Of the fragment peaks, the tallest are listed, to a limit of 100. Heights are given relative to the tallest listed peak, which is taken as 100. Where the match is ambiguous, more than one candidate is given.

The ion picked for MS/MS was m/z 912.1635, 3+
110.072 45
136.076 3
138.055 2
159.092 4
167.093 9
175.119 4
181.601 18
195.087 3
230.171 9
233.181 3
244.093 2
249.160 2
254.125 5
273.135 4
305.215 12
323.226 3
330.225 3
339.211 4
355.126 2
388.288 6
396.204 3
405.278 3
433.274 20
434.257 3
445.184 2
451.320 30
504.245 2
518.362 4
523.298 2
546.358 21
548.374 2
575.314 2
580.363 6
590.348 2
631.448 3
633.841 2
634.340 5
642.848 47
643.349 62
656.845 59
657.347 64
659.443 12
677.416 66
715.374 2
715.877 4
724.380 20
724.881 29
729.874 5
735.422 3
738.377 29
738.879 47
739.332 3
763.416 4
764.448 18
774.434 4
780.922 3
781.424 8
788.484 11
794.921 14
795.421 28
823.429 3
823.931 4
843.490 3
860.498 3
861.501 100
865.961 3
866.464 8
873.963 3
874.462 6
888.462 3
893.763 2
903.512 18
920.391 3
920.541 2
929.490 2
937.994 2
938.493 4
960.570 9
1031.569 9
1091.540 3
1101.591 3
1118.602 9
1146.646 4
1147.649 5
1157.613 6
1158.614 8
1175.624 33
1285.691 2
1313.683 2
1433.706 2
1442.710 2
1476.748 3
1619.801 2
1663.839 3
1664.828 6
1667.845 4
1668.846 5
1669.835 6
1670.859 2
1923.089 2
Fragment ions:
  861.501 y(5)
  677.416 y(3)
  657.347 b(9)²⁺ isotope
  656.845 b(9)²⁺
  738.879 b(10)²⁺ isotope
  110.072 H immonium
  1175.624 b(8)
  451.320 y(1)
  738.377 b(10)²⁺
  546.358 b(2)
  433.274 b(1)
  903.512 b(5)
  764.448 y(4)
  794.921 b(11)²⁺
  659.443 b(3)
  305.215 intact tag
  788.484 b(4)
  167.093 internal GH-CO
  960.570 y(6)
  1031.569 b(6)
  1118.602 b(7)
  1158.614 b(8)-H2O isotope
  1157.613 b(8)-H2O
  580.363 y(2)
  1147.649 y(7) isotope
  1146.646 y(7)
  159.092 W immonium
  518.362 a(2)
  339.211 y(3)²⁺
  631.448 a(3)
  195.087 internal GH
  136.076 Y immonium
  843.490 y(5)-H2O
  405.278 a(1)
  244.093 internal DQ
  445.184 internal SGHY
Matches: {"[TMTpro]-QIIEDQSGHYIWVPSPEK[TMTpro]": "confident, 99%"}
Mods: a TMTpro tag on the N-terminus and a TMTpro tag on K18
Elemental formula: C113[13C]14H194N26[15N]4O36
Theoretical neutral mass: 2733.4623 Da
Mass error: +2.3 ppm
Matched intensity: 63%
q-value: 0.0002
From protein: Disks large homolog 3 (Dlg3, P70175)
Position in protein: 831-848
Protein's organism: Mus musculus

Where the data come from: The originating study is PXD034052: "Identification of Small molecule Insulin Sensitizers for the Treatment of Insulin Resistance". The sample analysed here came from Mus musculus. Experimental condition: multiplex: pooled TMTpro-16plex channels of mixed experimental conditions. Peptides were produced with trypsin as the protease. Data were collected with HCD fragmentation on Orbitrap Eclipse.